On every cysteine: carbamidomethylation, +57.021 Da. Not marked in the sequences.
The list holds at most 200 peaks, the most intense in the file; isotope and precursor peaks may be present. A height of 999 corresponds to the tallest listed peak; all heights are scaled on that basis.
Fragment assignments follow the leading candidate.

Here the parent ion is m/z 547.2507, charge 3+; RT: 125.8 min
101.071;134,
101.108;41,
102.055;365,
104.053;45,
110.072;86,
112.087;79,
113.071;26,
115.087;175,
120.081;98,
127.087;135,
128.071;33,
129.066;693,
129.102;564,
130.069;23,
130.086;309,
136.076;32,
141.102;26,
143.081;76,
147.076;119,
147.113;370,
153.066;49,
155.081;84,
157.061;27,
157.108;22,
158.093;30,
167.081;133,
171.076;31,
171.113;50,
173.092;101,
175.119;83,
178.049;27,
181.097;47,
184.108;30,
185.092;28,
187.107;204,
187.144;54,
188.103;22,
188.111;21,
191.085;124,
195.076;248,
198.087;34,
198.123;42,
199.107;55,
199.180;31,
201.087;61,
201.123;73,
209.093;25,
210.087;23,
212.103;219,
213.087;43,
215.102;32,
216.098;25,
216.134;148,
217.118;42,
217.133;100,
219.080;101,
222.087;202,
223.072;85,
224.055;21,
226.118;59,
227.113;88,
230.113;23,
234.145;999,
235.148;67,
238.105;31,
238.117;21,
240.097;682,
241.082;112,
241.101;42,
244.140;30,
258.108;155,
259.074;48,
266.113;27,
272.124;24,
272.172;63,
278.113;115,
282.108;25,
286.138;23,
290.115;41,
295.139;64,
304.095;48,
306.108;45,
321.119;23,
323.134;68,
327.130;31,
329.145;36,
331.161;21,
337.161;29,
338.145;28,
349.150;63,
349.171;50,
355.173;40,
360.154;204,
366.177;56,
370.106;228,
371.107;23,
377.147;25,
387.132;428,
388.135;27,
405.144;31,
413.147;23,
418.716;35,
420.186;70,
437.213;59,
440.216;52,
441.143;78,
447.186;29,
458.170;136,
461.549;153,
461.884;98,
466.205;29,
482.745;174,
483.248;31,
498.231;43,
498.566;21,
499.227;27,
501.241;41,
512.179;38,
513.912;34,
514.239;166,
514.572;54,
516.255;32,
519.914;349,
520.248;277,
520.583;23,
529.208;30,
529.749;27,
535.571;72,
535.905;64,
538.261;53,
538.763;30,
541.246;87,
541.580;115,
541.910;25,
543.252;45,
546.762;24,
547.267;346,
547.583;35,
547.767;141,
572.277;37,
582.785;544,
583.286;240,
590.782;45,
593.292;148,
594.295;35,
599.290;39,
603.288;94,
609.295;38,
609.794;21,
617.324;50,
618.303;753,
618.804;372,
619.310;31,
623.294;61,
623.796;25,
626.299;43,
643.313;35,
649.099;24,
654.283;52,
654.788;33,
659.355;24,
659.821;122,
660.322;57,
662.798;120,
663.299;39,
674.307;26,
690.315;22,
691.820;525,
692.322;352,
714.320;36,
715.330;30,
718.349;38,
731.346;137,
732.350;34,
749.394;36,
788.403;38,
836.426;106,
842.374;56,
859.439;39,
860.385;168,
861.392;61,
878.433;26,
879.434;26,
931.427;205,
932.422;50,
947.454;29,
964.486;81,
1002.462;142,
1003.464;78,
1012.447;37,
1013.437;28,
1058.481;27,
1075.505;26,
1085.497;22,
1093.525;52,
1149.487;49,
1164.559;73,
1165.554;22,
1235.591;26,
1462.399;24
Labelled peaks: 147.11 y1, 234.15 y2, 349.17 y3, 593.29 y5, 749.39 y6, 836.43 y7, 418.72 y7^2+, 964.49 y8, 482.75 y8^2+, 1093.53 y9, 1164.56 y10, 582.79 y10^2+, 1235.59 y11, 618.30 y11^2+, 691.82 y12^2+, 461.55 y12^3+, 258.11 b2, 405.14 b3, 129.10 y1-18, 130.09 y1-17, 216.13 y2-18, 217.12 y2-17, 331.16 y3-18, 947.45 y8-17, 1075.51 y9-18, 538.26 y9-18^2+, 609.30 y11-18^2+, 659.82 y12-64^2+, 240.10 b2-18, 241.08 b2-17, 387.13 b3-18, 458.17 b4-18, 529.21 b5-18, 102.06 a1, 230.11 a2, 377.15 a3, 541.25 parent-18^3+, 541.58 parent-17^3+, 115.09 int(AA-28), 143.08 int(AA), 173.09 int(AE-28), 188.10 int(QS-28), 191.09 int(M[Oxidation]A-28), 198.09 int(QS-18), 201.09 int(AE), 216.10 int(QS), 219.08 int(M[Oxidation]A), 244.14 int(SR), 272.12 int(AAE), 290.12 int(M[Oxidation]AA), 329.15 int(AEQ), 360.15 int(PFD), 447.19 int(PFDS), 501.24 int(EQSR), 516.26 int(RPFD), 101.07 immonium Q, 101.11 immonium K, 104.05 immonium M, 112.09 immonium R-17, 120.08 immonium F, 235.15 y2 iso1, 241.10 b2-18 iso1, 388.14 b3-18 iso1, 461.88 y12^3+ iso1, 483.25 y8^2+ iso1, 538.76 y9-18^2+ iso1, 541.91 parent-17^3+ iso1, 583.29 y10^2+ iso1, 594.30 y5 iso1, 609.79 y11-18^2+ iso1, 618.80 y11^2+ iso1, 619.31 y11^2+ iso2, 660.32 y12-64^2+ iso1, 692.32 y12^2+ iso1, 1165.55 y10 iso1
Sequence: EQM[Oxidation]AAEQSRPFDSK - 0.99
Modified residues: oxidation on M3
Calculated monoisotopic mass: 1638.7308 Da
Backbone bonds with an ion: 11 of 13
Neutral mass: 1638.730 Da
Residues the ladder does not order: E1-Q2, P10-F11

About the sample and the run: This one is from Brugia malayi. Sample details: material: whole worms; time: adult male; treatment: PNGase F deglycosylation in 18O water; extract: total tryptic peptides (no enrichment). Proteins were subjected to digestion with trypsin. Instrument used: Q Exactive.